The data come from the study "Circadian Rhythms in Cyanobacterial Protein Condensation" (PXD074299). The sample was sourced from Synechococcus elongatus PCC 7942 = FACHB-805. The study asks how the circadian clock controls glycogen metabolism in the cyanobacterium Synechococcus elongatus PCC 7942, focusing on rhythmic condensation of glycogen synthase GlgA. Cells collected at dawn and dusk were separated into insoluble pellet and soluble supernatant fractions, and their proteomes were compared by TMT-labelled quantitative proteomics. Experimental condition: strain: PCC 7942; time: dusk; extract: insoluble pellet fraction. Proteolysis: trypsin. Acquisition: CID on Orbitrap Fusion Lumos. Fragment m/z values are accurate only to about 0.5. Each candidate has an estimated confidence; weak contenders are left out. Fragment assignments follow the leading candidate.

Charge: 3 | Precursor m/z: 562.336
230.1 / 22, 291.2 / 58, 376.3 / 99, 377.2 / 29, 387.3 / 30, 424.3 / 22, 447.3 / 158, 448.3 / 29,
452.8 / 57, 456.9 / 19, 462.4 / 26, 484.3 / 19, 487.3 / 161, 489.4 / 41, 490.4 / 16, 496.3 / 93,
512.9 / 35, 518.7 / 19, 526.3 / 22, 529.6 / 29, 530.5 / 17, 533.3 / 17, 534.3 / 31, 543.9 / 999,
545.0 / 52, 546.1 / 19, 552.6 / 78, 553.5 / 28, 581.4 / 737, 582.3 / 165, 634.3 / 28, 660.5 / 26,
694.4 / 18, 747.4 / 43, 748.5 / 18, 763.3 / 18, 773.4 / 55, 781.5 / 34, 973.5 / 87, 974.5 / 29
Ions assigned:
| m/z | ion |
|---|---|
| 387.3 | y3+ |
| 581.4 | y5+ |
| 291.2 | y5++ |
| 694.4 | y6+ |
| 781.5 | y7+ |
| 660.5 | b4+ |
| 773.4 | b5+ |
| 452.8 | b6++ |
| 496.3 | b7++ |
| 973.5 | b7-H2O+ |
| 487.3 | b7-H2O++ |
| 543.9 | b8-H2O++ |
| 582.3 | y5+ isotope |
| 974.5 | b7-H2O+ isotope |
Top candidate: [+229.1629]-TESILMSLPPLVR (firm, 99%)
Theoretical neutral mass: 1683.9796 Da
Explained intensity: 73%
Backbone bonds with an ion: 6 of 12
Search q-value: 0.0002